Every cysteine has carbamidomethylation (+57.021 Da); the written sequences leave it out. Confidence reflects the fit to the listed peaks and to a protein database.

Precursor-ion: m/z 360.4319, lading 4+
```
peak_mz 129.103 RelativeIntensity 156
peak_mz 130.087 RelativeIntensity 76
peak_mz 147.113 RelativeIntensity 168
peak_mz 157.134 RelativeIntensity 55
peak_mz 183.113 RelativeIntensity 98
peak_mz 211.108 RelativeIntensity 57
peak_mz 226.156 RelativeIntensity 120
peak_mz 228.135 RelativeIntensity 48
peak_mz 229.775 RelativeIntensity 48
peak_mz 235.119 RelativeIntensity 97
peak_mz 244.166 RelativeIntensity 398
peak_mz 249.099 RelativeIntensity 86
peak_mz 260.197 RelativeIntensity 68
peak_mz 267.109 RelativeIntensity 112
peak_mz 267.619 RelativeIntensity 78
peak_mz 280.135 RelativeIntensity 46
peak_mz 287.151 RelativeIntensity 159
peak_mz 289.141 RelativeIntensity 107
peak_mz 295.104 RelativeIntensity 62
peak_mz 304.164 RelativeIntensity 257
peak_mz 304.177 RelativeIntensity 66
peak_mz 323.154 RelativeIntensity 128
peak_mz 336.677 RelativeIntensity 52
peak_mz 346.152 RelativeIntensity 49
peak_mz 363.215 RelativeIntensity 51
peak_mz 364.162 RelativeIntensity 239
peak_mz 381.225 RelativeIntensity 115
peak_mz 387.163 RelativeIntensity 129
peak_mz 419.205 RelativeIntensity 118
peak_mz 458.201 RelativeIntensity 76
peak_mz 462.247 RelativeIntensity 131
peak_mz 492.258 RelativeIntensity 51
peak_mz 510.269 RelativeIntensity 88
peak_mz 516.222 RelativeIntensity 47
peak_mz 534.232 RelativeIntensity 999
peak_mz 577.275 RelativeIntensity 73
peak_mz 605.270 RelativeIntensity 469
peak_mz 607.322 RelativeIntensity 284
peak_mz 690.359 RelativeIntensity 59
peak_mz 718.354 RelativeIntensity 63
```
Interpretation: FRDDALNPEHPK - very high
Molecular formula: C63H95N19O20
Calculated mass: 1437.7001 Da
Mass error: -1.1 ppm
Bonds covered: 10 of 11
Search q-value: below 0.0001
Source protein: Pyruvate-ferredoxin/flavodoxin oxidoreductase (por, A0AA86AQI5)
Residues: 203-214
Organism: Sulfurospirillum multivorans
Fragment ions: 129.103: y_1-H2O | 130.087: y_1-NH3 | 147.113: y_1 | 226.156: y_2-H2O | 228.135: int(LN) | 235.119: int(HP) | 244.166: y_2 | 249.099: int(EH-H2O) | 267.109: int(EH) | 267.619: b_4^2 | 287.151: b_2-NH3 | 304.164: y_5^2 | 304.177: b_2 | 346.152: int(PEH-H2O) | 363.215: y_3-H2O | 364.162: int(PEH) | 381.225: y_3 | 387.163: int(RDD) | 419.205: b_3 | 458.201: int(RDDA) | 492.258: y_4-H2O | 510.269: y_4 | 516.222: b_4-H2O | 534.232: b_4 | 577.275: a_5 | 605.270: b_5 | 607.322: y_5 | 690.359: a_6 | 718.354: b_6

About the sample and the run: Species listed for the study: Sulfurospirillum multivorans and Sulfurospirillum cavolei NBRC 109482. Sample details: material: cells; extract: crude extract, short SDS gel cleanup. Proteins were cut into peptides with trypsin. Precursors were fragmented using HCD; instrument: Orbitrap Fusion.